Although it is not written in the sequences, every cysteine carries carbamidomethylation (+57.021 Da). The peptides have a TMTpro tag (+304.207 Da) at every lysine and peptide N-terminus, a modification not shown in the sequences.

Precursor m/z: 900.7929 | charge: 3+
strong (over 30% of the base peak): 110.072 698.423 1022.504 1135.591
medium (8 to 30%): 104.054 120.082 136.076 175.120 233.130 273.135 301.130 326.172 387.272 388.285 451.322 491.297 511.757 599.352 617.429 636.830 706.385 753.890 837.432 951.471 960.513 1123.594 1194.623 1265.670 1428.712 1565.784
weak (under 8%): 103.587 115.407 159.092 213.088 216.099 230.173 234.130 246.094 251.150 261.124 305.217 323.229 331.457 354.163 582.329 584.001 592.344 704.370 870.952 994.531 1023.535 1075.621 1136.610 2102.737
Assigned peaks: 175.120 y1 +R | 387.272 y3 +LV | 599.352 y5 +PD | 698.423 y6 +V | 960.513 y8 +FD | 1123.594 y9 +Y | 1194.623 y10 +A | 1265.670 y11 +A | 1428.712 y12 +Y | 1565.784 y13 +H | 491.297 b1 +W | 592.344 b2 +T | 706.385 b3 +N | 837.432 b4 +M | 951.471 b5 +N | 1022.504 b6 +A | 1135.591 b7 +L | 636.830 b8 2+ +H | 753.890 b10 2+ +YA | 582.329 y5-NH3 | 213.088 PD internal | 216.099 TN internal | 251.150 LH internal | 273.135 HY-CO internal | 301.130 HY internal | 326.172 PDL internal | 104.054 immonium M | 110.072 immonium H | 120.082 immonium F | 136.076 immonium Y | 159.092 immonium W | 305.217 whole tag
Likeliest peptide: WTNMNALHYAAYFDVPDLVR [99%]
Modified residues: only the fixed ones
Precursor mass error: +2.9 ppm
Intensity explained: 79%
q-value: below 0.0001
From protein: CAP-Gly domain-containing linker protein 3 (Clip3, B9EHT4)
Location: 159-178
Protein's organism: Mus musculus
Observed mass: 2699.357 Da
Order taken from the database: F13-D14, P16-D17, L18-V19

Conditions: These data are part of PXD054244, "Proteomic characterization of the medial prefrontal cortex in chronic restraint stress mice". Sample organism: Mus musculus. The sample: material: medial prefrontal cortex. The digestion used trypsin. Data were collected on Orbitrap Fusion Lumos.